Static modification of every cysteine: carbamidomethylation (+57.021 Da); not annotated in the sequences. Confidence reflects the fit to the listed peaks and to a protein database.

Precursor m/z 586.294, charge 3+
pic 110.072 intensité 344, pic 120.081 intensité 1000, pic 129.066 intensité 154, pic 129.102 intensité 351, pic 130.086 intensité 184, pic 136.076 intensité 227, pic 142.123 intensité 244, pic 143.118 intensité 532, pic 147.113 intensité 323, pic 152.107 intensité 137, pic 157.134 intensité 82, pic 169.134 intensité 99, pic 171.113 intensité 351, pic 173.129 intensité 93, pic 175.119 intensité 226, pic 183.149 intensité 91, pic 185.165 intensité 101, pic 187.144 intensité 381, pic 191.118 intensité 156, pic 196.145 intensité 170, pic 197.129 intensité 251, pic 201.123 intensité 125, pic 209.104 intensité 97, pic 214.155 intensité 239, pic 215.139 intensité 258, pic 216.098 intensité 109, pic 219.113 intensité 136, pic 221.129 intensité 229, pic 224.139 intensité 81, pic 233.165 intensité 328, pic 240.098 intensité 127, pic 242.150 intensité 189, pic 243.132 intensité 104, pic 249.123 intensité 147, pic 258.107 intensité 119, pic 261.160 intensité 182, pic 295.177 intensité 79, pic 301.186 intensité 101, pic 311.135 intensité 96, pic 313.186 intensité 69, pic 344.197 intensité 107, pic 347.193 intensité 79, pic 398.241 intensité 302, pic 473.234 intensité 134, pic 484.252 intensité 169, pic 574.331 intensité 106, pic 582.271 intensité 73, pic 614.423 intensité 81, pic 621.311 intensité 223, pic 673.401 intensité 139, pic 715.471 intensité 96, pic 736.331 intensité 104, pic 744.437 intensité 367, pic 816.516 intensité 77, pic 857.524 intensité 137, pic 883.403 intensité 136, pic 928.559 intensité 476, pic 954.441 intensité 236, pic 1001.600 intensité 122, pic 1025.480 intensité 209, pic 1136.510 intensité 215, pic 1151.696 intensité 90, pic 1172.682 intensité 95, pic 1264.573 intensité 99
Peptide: LTFLEQAAFDHHAEK (prob. 99%)
Modified residues: none
Monoisotopic mass: 1755.8580 Da
Explained intensity: 38%
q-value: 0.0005
Neutral mass: 1755.860 Da
Residues the ladder does not order: L1-T2, F3-Q6, A13-E14
Interpreted peaks:
110.072  immonium H
120.081  immonium F
129.102  y1-H2O
130.086  y1-NH3
147.113  y1
187.144  a2
197.129  b2-H2O
215.139  b2
344.197  b3-H2O
347.193  y3
484.252  y4
621.311  y5
736.331  y6
883.403  y7
954.441  y8
1025.480  y9
1136.510  y10-NH3
1264.573  y11-H2O

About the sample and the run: The study covers Spodoptera frugiperda and Trichoplusia ni. Sample conditions: strain: Sf21; material: cells; extract: tryptic peptides, high pH reversed-phase prefractionated; method: MaxQuant Andromeda peak list, HCD FTMS. The peptides result from digestion with trypsin. Fragment peaks have been charge-reduced to 1+ wherever their charge could be determined.